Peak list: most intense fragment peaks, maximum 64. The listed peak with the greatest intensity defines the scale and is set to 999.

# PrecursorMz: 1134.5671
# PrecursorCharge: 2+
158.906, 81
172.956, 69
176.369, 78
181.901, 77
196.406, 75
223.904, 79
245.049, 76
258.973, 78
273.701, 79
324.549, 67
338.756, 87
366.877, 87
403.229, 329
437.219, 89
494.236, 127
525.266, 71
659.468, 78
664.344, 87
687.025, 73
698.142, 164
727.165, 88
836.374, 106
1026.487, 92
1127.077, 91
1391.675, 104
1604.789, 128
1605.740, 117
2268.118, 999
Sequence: AGAFFIGVNDDSKN[Deamidated]N[Deamidated]LVPIM[Oxidation]K
Assignment confidence: low, 40%
Could also be: AGAFFIGVN[Deamidated]DDSKN[Deamidated]NLVPIM[Oxidation]K, very low, 5%
Neutral mass: 2267.120 Da
Assignments for the leading candidate:
- b5, 494.236
- b7, 664.344
- y18-NH3^2, 1026.487
- y12, 1391.675
- y14, 1604.789
- prec, 2268.118

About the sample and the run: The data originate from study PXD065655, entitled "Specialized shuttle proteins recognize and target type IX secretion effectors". The sample is from Flavobacterium johnsoniae. Conditions of this sample: strain: CJ1827 (streptomycin-resistant derivative of ATCC 17061); material: cell lysate; medium: Casitone Yeast Extract (CYE); extract: anti-GFP co-immunoprecipitation after DSSO cross-linking. Proteolytic enzyme: trypsin. Mass spectrometer: Q Exactive Plus. Processing: isotope clusters collapsed and converted to charge 1; other peaks left as measured.